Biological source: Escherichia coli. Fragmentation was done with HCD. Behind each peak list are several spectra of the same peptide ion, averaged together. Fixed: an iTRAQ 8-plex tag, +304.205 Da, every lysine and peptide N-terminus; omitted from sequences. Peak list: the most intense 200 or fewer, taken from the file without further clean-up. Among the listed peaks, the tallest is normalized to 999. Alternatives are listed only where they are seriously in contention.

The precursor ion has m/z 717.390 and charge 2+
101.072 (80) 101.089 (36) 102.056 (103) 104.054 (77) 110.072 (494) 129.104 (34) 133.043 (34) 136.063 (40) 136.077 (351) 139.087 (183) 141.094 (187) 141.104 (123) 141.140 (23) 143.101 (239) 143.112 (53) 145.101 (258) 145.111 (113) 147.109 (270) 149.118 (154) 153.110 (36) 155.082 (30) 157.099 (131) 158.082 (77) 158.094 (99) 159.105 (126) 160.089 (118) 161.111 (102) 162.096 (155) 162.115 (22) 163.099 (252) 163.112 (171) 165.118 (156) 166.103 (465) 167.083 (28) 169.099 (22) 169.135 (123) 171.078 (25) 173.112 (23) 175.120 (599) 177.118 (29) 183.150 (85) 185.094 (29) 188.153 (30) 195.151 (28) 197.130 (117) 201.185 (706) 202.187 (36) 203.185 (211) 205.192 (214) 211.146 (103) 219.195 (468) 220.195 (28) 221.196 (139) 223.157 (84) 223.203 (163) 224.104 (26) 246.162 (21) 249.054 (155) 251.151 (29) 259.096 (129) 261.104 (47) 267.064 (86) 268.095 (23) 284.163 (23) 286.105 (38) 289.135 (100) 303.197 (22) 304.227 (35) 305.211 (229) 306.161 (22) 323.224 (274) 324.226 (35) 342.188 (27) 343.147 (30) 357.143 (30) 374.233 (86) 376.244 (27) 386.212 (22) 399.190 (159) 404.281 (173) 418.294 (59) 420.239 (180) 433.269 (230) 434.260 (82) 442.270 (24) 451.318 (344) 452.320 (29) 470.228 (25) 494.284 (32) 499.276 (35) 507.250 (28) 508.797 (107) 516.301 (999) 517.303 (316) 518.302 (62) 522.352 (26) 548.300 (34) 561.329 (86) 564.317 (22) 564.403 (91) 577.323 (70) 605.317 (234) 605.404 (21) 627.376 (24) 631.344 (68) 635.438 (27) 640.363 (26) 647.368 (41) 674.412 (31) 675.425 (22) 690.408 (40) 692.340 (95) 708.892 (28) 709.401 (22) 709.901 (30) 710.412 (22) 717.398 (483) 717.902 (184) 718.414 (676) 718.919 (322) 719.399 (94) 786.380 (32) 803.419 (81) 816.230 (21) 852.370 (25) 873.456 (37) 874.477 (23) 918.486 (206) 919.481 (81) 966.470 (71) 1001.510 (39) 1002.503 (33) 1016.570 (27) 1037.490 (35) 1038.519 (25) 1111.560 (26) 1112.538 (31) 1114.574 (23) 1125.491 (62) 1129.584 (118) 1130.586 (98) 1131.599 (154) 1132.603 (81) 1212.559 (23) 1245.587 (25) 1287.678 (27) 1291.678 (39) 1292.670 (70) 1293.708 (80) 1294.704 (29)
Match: QQIEDPIMR
Chance of being right: 99%
Modifications: only the fixed ones
Formula: C54[13C]7H104N17[15N]O19S
Theoretical neutral mass: 1432.7651 Da
Explained intensity: 26%
Species: Escherichia coli
Order not shown by the fragments: P6-I7
Fragment annotation:
Q immonium	101.07
E immonium	102.06
M immonium	104.05
y1-NH3	158.09
y1	175.12
y2-NH3	289.14
cleaved tag	305.21
y2	306.16
b1	433.27
y4-NH3	499.28
y4	516.30
y4 iso1	517.30
y4 iso2	518.30
b2	561.33
y5	631.34
b3	674.41
b3 iso1	675.43
parent-NH3 2+	708.89
parent-NH3 2+ iso1	709.40
parent-NH3 2+ iso2	709.90
parent-NH3 2+ iso3	710.41
parent 2+	717.40
parent 2+ iso1	717.90
y7	873.46
b5	918.49
b5 iso1	919.48
y8	1001.51
y8 iso1	1002.50